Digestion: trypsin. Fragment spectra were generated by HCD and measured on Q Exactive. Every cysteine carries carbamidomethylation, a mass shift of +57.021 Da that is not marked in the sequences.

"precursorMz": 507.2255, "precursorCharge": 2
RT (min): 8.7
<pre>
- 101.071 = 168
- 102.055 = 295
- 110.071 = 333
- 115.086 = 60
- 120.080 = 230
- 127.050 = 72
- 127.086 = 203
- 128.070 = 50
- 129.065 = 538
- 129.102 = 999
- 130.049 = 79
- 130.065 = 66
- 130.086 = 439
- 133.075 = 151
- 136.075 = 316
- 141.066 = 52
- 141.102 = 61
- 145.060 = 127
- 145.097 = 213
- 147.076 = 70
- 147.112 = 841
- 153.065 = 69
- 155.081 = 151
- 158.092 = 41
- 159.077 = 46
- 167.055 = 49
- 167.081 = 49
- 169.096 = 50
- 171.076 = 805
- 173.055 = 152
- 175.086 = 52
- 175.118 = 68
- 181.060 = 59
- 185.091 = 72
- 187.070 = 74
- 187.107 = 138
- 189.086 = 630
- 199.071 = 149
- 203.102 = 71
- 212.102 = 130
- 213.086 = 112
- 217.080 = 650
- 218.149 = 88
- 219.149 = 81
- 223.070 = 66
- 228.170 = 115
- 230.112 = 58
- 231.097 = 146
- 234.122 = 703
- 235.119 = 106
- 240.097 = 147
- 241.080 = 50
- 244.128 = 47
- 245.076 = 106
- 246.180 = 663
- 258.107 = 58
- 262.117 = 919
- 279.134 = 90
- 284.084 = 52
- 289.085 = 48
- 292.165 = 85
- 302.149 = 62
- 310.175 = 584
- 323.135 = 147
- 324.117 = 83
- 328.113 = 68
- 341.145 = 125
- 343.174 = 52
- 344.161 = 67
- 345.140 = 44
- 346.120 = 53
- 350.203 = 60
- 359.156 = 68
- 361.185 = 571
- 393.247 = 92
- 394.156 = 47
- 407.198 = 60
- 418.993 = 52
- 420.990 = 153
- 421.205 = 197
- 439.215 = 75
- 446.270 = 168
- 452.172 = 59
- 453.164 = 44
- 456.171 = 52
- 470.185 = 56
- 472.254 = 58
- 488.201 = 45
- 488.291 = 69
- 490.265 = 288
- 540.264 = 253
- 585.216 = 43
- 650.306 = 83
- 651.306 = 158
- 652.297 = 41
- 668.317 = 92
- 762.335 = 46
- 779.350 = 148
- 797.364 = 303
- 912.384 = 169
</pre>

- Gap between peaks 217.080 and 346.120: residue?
  The gap comes to 129.040. The residue that fits is glutamate (E), residue mass 129.043.

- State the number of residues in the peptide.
  Number of residues: 8.

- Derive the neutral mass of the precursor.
  Applying (m/z − 1.00728) × 2 yields 1012.436 Da.

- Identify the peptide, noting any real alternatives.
  TDEQTEYK
Confidence in the match: 99%

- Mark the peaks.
  101.07 -> Imm-Q | 102.06 -> Imm-E | 129.10 -> y1-H2O | 130.09 -> y1-NH3 | 136.08 -> Imm-Y | 147.11 -> y1 | 189.09 -> a2 | 199.07 -> b2-H2O | 217.08 -> b2 | 262.12 -> y4-NH3^2+ | 292.17 -> y2-H2O | 310.18 -> y2 | 328.11 -> b3-H2O | 341.15 -> int EQT-H2O | 346.12 -> b3 | 359.16 -> int EQT | 394.16 -> int TEY | 421.21 -> y3-H2O | 439.22 -> y3 | 456.17 -> b4-H2O | 540.26 -> y4 | 650.31 -> y5-H2O | 651.31 -> y5-NH3 | 668.32 -> y5 | 779.35 -> y6-H2O | 797.36 -> y6 | 912.38 -> y7

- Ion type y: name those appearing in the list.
  y1, y2, y3, y4, y5, y6 and y7.

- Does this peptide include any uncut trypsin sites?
  There are none.